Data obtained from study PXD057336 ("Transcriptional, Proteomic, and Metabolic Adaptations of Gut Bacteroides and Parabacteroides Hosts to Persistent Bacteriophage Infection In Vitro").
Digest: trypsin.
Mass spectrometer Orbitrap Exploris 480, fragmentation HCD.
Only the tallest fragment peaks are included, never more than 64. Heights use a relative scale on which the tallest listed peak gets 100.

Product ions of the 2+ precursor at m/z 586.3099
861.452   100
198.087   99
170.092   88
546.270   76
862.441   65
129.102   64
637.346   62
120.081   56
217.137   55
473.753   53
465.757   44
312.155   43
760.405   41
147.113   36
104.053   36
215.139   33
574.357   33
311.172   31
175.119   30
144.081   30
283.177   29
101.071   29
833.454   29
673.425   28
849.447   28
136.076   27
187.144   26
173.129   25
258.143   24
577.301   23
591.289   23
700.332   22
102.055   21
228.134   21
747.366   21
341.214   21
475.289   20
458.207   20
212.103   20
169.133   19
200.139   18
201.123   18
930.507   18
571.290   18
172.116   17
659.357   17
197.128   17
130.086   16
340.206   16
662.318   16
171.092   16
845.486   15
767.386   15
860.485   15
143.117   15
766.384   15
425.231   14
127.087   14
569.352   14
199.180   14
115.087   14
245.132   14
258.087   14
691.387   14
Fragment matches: -
Best candidate: none found
Measured neutral mass: 1170.605 Da